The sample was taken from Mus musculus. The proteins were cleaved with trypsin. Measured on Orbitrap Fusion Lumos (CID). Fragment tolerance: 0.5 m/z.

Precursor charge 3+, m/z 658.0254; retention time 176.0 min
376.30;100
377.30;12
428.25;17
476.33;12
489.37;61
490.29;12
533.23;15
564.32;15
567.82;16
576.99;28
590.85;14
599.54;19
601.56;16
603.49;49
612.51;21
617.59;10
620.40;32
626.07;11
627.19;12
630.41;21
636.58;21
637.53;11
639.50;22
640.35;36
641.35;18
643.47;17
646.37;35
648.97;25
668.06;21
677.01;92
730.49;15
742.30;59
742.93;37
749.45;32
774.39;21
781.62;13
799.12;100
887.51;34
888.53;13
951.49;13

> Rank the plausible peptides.
(+229.16)-AGYLM(+15.99)GLNSAEMLK(+229.16)
ID confidence: high

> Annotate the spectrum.
y_1+ +K(+229.16) 376.30, y_2+ +L 489.37, y_3+ +M 620.40, y_4+ +E 749.45, b_7+ 951.49, b_7++ 476.33, b_8++ +N 533.23, b_9++ +S 576.99, b_10++ +A 612.51, b_11++ +E 677.01, b_12++ +M 742.30, b_13++ +L 799.12, b_10-H2O++ 603.49, b_11-H2O++ 668.06, y_8++ or b_9-H2O++ 567.82, y_1+ isotope 377.30, y_2+ isotope 490.29

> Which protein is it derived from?
Myosin, heavy polypeptide 13, skeletal muscle (Myh13, B1AR69), residues 386 to 399.

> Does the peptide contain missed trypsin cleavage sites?
None present.

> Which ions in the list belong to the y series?
y1, y2, y3 and y4.